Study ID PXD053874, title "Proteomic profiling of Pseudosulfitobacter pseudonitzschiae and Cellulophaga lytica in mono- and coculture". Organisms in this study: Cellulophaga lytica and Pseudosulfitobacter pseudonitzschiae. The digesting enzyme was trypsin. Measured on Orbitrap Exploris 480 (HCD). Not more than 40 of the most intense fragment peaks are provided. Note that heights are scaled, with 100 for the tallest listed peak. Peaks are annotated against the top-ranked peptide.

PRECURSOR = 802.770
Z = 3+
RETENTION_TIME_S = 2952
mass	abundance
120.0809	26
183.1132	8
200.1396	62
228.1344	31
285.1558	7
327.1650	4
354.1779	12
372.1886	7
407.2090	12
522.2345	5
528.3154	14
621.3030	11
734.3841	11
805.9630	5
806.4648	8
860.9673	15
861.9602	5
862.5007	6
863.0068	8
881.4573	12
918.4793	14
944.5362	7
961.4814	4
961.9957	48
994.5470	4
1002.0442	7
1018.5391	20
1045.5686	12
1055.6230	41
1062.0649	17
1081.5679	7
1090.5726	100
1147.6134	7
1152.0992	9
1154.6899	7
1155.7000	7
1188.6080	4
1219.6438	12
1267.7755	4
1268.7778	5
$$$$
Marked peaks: y9 (1055.6230); imm F (120.0809); y9++ (528.3154); y14++ isotope (806.4648); y15++ isotope (863.0068); y10 isotope (1155.7000); y10 (1154.6899); y15++ (862.5007); y14++ (805.9630); y11 isotope (1268.7778); y11 (1267.7755)
Assignment: LGFSDYLEDVLVPTEKVVQVR
Probability: 90%
Lower-ranked matches: none close
Mods: none
Calculated monoisotopic mass: 2405.2842 Da
Bond coverage: 5 of 20
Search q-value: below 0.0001
Neutral mass: 2405.288 Da
Probable co-eluting peptide: NLGSISDMTRLPGALFIVDTMR (3+, m/z 803.09): b2 (228.1344); b3 (285.1558); b4 (372.1886); y3 (407.2090); y4 (522.2345); y5 (621.3030); y6 (734.3841); y7 (881.4573); y8 (994.5470); b11 (1188.6080)